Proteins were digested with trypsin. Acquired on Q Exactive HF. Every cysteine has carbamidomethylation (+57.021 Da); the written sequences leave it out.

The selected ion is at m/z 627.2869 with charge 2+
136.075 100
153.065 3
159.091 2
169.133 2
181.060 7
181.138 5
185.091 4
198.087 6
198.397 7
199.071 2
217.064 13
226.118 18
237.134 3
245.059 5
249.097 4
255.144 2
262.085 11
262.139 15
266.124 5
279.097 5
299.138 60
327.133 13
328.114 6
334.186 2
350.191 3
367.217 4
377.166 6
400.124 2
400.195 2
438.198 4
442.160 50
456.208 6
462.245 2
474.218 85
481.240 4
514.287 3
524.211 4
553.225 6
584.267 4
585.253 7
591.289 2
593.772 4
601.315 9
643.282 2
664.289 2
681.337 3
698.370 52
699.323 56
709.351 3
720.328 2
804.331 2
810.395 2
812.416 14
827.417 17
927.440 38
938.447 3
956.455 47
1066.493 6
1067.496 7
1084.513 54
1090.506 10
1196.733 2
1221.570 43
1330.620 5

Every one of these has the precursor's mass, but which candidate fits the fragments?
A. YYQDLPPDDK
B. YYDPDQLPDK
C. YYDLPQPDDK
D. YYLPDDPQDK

YYDLPQPDDK, choice C. b and y ions matched in the spectrum: 7 for A, 6 for B, 9 for C and 4 for D.

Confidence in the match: 0.99
Ions assigned:
262.139: y2 +DK
377.166: y3 +D
474.218: y4 +P
699.323: y6 +PQ
812.416: y7 +L
927.440: y8 +D
1090.506: y9 +Y
327.133: b2 +YY
442.160: b3 +D
456.208: y4-H2O
584.267: y5-H2O
585.253: y5-NH3
299.138: a2
226.118: internal-PQ
279.097: internal-YD
328.114: internal-PDD
438.198: internal-PQPD
553.225: internal-PQPDD
136.075: immonium Y